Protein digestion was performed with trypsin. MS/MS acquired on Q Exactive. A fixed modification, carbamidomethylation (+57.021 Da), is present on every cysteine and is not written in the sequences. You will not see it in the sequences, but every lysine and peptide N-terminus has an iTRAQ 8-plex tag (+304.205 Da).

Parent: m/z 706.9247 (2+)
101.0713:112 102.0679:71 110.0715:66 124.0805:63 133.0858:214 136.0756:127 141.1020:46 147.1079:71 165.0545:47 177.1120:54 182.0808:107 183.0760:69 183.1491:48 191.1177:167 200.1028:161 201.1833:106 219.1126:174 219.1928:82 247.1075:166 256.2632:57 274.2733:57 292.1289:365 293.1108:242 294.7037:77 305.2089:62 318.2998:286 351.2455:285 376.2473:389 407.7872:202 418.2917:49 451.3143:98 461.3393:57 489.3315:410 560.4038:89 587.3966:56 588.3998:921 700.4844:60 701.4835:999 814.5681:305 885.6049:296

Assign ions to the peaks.
182.0808,y1
376.2473,b1
489.3315,b2
588.3998,b3
701.4835,b4
814.5681,b5
885.6049,b6
292.1289,y2-H2O
293.1108,y2-NH3
461.3393,a2
560.4038,a3
191.1177,int AF-CO
200.1028,int AQ
219.1126,int AF
101.0713,Q immonium
136.0756,Y immonium
305.2089,cleaved tag

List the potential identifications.
ALVLIAFAQY
Match probability: 99%

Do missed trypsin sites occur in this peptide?
No, none.

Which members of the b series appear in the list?
b1, b2, b3, b4, b5 and b6.

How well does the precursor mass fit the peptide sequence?
Theoretical m/z 706.9264; mass error -2.4 ppm.

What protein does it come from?
Albumin (ALB, P02768), residues 45 to 54.